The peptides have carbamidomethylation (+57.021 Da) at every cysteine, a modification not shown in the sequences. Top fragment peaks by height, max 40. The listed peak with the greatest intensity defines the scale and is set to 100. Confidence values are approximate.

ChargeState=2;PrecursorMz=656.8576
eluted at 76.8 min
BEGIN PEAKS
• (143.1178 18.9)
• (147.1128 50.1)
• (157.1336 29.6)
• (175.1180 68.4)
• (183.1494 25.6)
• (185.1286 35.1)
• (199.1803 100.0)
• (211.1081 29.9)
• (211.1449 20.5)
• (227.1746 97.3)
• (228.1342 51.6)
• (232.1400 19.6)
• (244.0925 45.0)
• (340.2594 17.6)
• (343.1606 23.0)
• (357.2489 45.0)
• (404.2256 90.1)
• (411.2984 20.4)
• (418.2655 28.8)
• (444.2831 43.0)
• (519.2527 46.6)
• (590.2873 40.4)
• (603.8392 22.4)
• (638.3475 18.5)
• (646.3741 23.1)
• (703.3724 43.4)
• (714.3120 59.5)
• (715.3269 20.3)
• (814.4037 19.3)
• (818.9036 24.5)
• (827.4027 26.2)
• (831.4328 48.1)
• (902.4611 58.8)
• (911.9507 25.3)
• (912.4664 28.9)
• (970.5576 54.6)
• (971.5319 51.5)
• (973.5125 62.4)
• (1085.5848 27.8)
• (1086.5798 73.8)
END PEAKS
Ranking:
1. VQDPNIDLASIK, very likely, 90%
Modified residues: none | Elemental formula: C57H97N15O20 | Cleavages seen: 5 of 11 | Organism: Cupriavidus metallidurans | Residues the ladder does not order: V1-Q2, P4-I6, D7-L8, A9-I11
Ion assignments:
BEGIN PEAKS
• (143.1178 18.9) = none
• (147.1128 50.1) = y1
• (157.1336 29.6) = none
• (175.1180 68.4) = none
• (183.1494 25.6) = none
• (185.1286 35.1) = none
• (199.1803 100.0) = none
• (211.1081 29.9) = b2-NH3
• (211.1449 20.5) = none
• (227.1746 97.3) = none
• (228.1342 51.6) = b2
• (232.1400 19.6) = none
• (244.0925 45.0) = none
• (340.2594 17.6) = none
• (343.1606 23.0) = b3
• (357.2489 45.0) = none
• (404.2256 90.1) = none
• (411.2984 20.4) = none
• (418.2655 28.8) = y4
• (444.2831 43.0) = none
• (519.2527 46.6) = none
• (590.2873 40.4) = none
• (603.8392 22.4) = none
• (638.3475 18.5) = none
• (646.3741 23.1) = y6
• (703.3724 43.4) = none
• (714.3120 59.5) = none
• (715.3269 20.3) = none
• (814.4037 19.3) = none
• (818.9036 24.5) = none
• (827.4027 26.2) = none
• (831.4328 48.1) = none
• (902.4611 58.8) = none
• (911.9507 25.3) = none
• (912.4664 28.9) = none
• (970.5576 54.6) = y9
• (971.5319 51.5) = none
• (973.5125 62.4) = none
• (1085.5848 27.8) = y10
• (1086.5798 73.8) = none
END PEAKS

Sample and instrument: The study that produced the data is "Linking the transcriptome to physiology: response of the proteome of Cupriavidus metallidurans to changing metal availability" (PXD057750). Sample origin: Cupriavidus metallidurans CH34. Sample details: medium: Tris-buffered mineral salt medium with sodium gluconate. The proteins had been digested by trypsin. MS/MS on Orbitrap Exploris 480, fragmentation by HCD.